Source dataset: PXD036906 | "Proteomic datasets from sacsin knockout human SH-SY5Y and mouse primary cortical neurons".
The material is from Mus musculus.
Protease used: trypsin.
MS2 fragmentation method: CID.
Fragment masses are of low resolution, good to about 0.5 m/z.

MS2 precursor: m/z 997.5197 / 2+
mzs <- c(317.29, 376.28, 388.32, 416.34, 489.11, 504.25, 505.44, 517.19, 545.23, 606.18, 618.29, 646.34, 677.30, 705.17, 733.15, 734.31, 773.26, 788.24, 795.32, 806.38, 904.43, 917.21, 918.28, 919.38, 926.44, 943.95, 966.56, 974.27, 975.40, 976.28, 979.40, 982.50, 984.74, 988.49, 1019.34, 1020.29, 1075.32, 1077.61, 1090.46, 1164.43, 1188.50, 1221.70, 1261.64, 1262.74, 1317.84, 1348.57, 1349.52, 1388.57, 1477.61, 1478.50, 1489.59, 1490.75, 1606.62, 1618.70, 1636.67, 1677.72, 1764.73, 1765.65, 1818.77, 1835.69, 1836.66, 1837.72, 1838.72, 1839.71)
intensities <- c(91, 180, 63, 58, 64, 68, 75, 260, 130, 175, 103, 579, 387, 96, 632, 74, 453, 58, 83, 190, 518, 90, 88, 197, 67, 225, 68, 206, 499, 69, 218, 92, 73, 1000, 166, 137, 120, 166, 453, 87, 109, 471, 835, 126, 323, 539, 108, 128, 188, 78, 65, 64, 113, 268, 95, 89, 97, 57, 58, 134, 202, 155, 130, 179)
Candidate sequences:
#1 [TMT6plex]-SAEESPSGTLEATEK[TMT6plex] [99%]
Formula: C78[13C]8H142N18[15N]2O33; Intensity explained: 61%; Measured neutral mass: 1993.025 Da
Peak annotations: parent-H2O²⁺ (988.49), y10 (1261.64), b5 (733.15), b4 (646.34), y11 (1348.57), y4 (677.30), b11 (1317.84), b14 (1618.70), b3 (517.19), b8 (974.27), y6 (919.38), y5 (806.38), y12 (1477.61), y1 (376.28), y3 (606.18), y8 (1077.61), b12 (1388.57), y10 13C (1262.74), b9 (1075.32), y13 (1606.62), b10 (1188.50), y11 13C (1349.52), a4 (618.29), a5 (705.17), b1 (317.29), b7 (917.21), y14 (1677.72), y9 (1164.43), y12 13C (1478.50), y2 (505.44), b5 13C (734.31), b13 (1489.59), b13 13C (1490.75), a3 (489.11), b2 (388.32), y5-H2O (788.24)